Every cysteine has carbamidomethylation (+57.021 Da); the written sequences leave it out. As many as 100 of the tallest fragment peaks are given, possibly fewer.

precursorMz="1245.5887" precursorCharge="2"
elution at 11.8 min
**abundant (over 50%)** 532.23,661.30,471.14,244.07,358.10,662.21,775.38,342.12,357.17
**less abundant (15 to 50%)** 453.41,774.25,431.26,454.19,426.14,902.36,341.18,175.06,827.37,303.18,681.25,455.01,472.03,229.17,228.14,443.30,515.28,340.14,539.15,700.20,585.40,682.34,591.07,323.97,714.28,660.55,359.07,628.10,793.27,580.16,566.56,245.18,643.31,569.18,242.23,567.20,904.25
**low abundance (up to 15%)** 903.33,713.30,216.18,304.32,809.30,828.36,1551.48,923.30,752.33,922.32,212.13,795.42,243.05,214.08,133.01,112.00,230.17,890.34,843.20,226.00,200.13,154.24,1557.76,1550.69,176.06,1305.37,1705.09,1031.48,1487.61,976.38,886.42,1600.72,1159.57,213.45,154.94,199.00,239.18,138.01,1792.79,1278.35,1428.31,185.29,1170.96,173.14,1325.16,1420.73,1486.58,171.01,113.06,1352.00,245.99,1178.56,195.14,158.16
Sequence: INNEIDQLMNQM(ox)QQIETQQR
Confidence: 0.90
Alternatives: INNEIDQLM(ox)NQMQQIETQQR [0.10]
The peaks do not settle the modification site.
PTMs: oxidation on M12
Chemical formula: C100H168N32O38S2
Calculated mass: 2489.1639 Da
Share of listed intensity explained: 41%
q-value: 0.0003
Stretches of unproven order: I1-N2, I5-Q7, M9-Q13
Ions assigned under the best match:
m/z 158.16: y1-17
m/z 175.06: y1
m/z 200.13: a2
m/z 228.14: b2
m/z 303.18: y2
m/z 323.97: b3-18
m/z 342.12: b3
m/z 431.26: y3
m/z 471.14: b4
m/z 472.03: b4 13C
m/z 515.28: y4-17
m/z 532.23: y4
m/z 567.20: b5-17
m/z 643.31: y5-18
m/z 661.30: y5
m/z 681.25: b6-18
m/z 774.25: y6
m/z 809.30: b7-18
m/z 827.37: b7
m/z 828.36: b7 13C
m/z 902.36: y7
m/z 903.33: y7 13C
m/z 922.32: b8-18
m/z 923.30: b8-17
m/z 1159.57: y9-18
m/z 1550.69: y12

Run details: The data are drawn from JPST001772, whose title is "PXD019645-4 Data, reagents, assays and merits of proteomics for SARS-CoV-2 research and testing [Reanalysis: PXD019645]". The digestion used trypsin. The instrument used was Orbitrap Fusion Lumos. Fragment masses are of low resolution, good to about 0.5 m/z.